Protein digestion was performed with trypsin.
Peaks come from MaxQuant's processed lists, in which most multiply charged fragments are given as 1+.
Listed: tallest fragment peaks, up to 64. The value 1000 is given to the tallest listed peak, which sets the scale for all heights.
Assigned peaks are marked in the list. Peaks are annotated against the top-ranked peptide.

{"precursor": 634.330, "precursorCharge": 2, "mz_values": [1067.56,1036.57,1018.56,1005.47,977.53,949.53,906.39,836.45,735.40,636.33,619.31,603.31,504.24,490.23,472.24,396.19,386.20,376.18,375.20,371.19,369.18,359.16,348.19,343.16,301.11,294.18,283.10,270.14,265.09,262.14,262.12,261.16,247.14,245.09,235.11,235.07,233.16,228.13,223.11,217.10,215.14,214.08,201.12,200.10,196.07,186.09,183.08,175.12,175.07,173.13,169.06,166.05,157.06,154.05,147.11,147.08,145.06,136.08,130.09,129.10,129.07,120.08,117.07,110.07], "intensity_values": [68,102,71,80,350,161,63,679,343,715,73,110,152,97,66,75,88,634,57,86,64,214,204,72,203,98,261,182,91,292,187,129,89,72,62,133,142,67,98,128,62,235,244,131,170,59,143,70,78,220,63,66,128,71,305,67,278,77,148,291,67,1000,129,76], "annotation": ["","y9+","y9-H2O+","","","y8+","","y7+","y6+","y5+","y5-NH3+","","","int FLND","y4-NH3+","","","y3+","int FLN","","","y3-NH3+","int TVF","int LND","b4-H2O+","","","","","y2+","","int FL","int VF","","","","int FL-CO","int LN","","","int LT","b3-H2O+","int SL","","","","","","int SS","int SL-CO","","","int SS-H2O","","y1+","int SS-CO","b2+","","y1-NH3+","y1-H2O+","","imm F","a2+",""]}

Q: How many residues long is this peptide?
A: 12 residues in total.

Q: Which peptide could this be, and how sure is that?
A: GSSSLTVFLNDK - confident, 99%

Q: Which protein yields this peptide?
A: Aminomethyltransferase (SFRICE_007484, A0A2H1WFZ6, Spodoptera frugiperda), residues 117 to 128 (shared; other genes: 1).

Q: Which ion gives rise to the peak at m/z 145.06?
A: m/z 145.06 is identified as b2+, representing the first 2 residues (GS), charge 1+.